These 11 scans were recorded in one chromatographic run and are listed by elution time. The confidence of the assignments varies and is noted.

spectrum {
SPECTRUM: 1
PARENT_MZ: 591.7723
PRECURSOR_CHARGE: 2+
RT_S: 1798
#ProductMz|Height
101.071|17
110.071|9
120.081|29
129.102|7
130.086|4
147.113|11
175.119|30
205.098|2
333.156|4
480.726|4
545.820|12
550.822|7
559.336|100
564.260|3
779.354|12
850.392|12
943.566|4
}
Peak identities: 147.113 = y_1 +K; 564.260 = y_5; 779.354 = y_7 +SQ; 850.392 = y_8 +A; 205.098 = b_2 +FG; 333.156 = b_3 +Q; 129.102 = y_1-H2O; 130.086 = y_1-NH3; 480.726 = y_9-H2O++; 101.071 = imm(Q); 120.081 = imm(F)
Likeliest peptide: FGQASQSNTDK [95%]
Mods: none | Order not shown by the fragments: F1-G2, S5-Q6, S7-D10

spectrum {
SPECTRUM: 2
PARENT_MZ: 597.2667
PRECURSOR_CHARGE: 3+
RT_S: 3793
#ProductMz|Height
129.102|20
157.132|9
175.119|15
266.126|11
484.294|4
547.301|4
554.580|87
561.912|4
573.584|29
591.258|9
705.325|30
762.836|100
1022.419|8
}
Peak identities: 175.119 = y_1 +R; 547.301 = y_4 +QLM; 705.325 = y_11++; 762.836 = y_12++ +D; 554.580 = y_13+++ +H; 573.584 = y_14+++ +G; 266.126 = b_3 +AGH; 591.258 = precursor-H2O+++
Likeliest peptide: AGHDNYRPC(cam)GDQLMR [90%]
Mods: carbamidomethylation on C9 | Order not shown by the fragments: N5-D11, Q12-M14

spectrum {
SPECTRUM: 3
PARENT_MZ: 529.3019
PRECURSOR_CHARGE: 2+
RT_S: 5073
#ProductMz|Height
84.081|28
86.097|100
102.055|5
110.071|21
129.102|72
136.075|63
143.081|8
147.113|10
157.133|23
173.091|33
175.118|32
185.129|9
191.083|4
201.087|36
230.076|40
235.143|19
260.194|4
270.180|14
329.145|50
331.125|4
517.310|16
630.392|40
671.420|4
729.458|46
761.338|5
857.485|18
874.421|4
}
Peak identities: 175.118 = y_1 +R; 517.310 = y_5; 630.392 = y_6 +I; 729.458 = y_7 +V; 230.076 = b_2 +ND; 329.145 = b_3 +V; 143.081 = internal AA; 173.091 = internal AT; 86.097 = imm(L/I)
Likeliest peptide: NDVVIVAATR [90%]
Mods: none | Order not shown by the fragments: N1-D2, V6-T9

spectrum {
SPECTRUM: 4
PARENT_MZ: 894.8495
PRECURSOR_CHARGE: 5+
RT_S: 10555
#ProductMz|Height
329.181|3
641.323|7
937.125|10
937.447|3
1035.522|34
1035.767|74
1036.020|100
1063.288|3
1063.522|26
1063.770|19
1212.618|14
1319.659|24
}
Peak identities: none
Likeliest peptide: not identified

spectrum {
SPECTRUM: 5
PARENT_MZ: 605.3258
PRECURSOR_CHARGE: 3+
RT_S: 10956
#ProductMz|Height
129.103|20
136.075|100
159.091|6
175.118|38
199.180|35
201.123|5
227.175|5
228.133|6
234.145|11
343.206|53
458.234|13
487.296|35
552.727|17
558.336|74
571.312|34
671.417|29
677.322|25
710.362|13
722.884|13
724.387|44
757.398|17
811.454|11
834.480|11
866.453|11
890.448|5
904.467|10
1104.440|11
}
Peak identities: 175.118 = y_1 +R; 343.206 = y_3 +PA; 458.234 = y_4 +D; 571.312 = y_5 +L; 757.398 = y_6 +W; 904.467 = y_7 +F; 811.454 = b_8; 159.091 = imm(W)
Likeliest peptide: ARLSNTPAVFWLDPAR [90%]
Mods: none | Order not shown by the fragments: A1-A8, P14-A15

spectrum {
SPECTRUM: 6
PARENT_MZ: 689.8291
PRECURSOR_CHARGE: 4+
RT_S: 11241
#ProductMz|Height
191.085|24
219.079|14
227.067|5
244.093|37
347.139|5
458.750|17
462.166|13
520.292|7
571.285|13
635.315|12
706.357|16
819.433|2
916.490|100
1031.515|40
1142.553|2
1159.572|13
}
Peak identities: none
Likeliest peptide: no reliable match
Several fragments fit a peptide of similar m/z: SMQDPLADMLTR (2+), giving 219.079 = b_2; 347.139 = b_3; 462.166 = b_4; 520.292 = y_4; 635.315 = y_5; 706.357 = y_6; 916.490 = y_8; 1031.515 = y_9; 1159.572 = y_10

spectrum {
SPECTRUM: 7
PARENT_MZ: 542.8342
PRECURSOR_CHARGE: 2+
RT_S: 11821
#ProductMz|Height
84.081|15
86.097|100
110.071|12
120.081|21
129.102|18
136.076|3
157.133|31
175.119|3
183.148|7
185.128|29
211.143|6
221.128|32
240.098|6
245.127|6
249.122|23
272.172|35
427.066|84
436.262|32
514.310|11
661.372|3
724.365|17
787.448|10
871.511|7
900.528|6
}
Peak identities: 175.119 = y_1 +R; 272.172 = y_2 +P; 185.128 = b_2 +LA; 514.310 = b_5-H2O; 157.133 = a_2; 183.148 = internal LP-CO; 211.143 = internal LP; 86.097 = imm(L/I); 110.071 = imm(H)
Likeliest peptide: LALPHPALPR [70%]; alternatively something unlisted [30%]

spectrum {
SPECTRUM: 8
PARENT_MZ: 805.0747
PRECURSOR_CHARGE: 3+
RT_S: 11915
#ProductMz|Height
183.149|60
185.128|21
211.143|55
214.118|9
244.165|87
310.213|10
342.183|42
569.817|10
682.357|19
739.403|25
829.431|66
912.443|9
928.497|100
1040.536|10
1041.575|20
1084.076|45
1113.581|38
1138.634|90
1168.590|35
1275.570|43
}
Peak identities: 682.357 = y_5; 829.431 = y_6 +F; 928.497 = y_7 +V; 1041.575 = y_8 +I; 1138.634 = y_9 +P; 569.817 = y_9++; 214.118 = b_2 +VN; 1275.570 = b_13; 183.149 = internal PI-CO; 211.143 = internal PI; 310.213 = internal PIV
Likeliest peptide: VNAAFHSFGGGTEPIVFYC(cam)VIK [90%]
Mods: carbamidomethylation on C19 | Order not shown by the fragments: V1-N2, A3-E13, Y18-K22
Further peaks fit a co-eluting peptide: MPLVQKEVADFFGK (2+), giving 342.183 = b_3; 912.443 = y_8; 1040.536 = y_9; 1168.590 = y_10

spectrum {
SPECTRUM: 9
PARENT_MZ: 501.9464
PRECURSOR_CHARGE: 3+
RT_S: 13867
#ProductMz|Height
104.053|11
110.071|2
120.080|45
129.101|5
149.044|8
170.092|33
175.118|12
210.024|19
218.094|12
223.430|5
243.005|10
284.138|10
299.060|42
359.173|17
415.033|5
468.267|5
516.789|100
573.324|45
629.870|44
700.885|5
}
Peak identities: 175.118 = y_1 +R; 468.267 = y_7++; 516.789 = y_8++ +P; 573.324 = y_9++ +L; 629.870 = y_10++ +L; 359.173 = b_3 +NML; 218.094 = a_2; 284.138 = internal PW; 104.053 = imm(M); 120.080 = imm(F)
Likeliest peptide: NMLLPWLSAFRR [90%]
Mods: none | Order not shown by the fragments: N1-M2, W6-R11

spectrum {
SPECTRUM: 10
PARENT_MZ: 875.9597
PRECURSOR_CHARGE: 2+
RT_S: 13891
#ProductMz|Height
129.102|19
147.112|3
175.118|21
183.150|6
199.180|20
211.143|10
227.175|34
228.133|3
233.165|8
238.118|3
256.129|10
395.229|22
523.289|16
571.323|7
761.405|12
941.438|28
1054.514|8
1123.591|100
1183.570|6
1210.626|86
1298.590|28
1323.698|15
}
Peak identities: none
Likeliest peptide: no peptide assigned

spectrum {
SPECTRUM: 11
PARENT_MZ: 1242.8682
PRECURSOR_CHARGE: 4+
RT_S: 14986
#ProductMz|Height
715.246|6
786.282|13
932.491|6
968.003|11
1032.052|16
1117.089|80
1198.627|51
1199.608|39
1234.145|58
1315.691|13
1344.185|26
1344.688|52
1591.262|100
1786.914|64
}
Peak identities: none
Likeliest peptide: not identified

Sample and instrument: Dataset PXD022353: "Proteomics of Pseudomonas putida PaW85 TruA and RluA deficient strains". The analysed material came from Pseudomonas putida KT2440. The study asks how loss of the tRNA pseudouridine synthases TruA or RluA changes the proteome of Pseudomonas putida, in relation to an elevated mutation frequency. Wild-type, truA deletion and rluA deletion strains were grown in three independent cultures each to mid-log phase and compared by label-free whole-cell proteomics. The sample: strain: PaW85 (KT2440 isogenic); material: whole cells; genotype: truA deletion; medium: M9 glucose + casamino acids; time: mid-log phase. The sample was digested using trypsin. Acquisition instrument: LTQ Orbitrap XL.